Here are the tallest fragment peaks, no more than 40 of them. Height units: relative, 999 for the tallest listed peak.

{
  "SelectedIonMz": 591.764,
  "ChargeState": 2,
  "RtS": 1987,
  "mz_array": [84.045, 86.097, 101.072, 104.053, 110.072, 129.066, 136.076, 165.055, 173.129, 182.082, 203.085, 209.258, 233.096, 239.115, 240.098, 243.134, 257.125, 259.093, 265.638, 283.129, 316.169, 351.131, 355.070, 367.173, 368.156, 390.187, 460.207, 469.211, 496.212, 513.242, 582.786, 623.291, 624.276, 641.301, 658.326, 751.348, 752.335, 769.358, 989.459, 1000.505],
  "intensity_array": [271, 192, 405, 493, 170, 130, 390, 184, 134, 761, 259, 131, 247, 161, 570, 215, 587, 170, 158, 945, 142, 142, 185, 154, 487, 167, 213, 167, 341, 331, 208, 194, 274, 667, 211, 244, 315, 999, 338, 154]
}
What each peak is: y1 +Y (182.082) | y2 +T (283.129) | b2 +QQ (257.125) | b4 +QQ (513.242) | b5 +Q (641.301) | b6 +Q (769.358) | b2-H2O (239.115) | b2-NH3 (240.098) | b3-H2O (367.173) | b3-NH3 (368.156) | b4-NH3 (496.212) | b5-H2O (623.291) | b5-NH3 (624.276) | b6-H2O (751.348) | b6-NH3 (752.335) | a1 (101.072) | int. MT (233.096) | imm. Q-NH3 (84.045) | imm. M (104.053) | imm. Y (136.076)
Shortlist:
- QQQQQQMTY	99%
Mods: none | Intensity explained: 71% | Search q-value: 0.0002 | Organism: Homo sapiens | Residues the ladder does not order: none

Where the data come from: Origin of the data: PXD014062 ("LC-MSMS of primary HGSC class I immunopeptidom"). Sample organism: Homo sapiens. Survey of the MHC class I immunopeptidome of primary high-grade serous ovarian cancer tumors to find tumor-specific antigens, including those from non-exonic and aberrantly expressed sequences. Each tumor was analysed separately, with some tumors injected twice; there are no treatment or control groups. Sample details: material: ovarian tumor tissue; clinical group: high-grade serous ovarian carcinoma; extract: MHC class I immunoprecipitated peptides (W6/32). Enzyme: none (no digestion step). Mass spectrometer used: Q Exactive HF.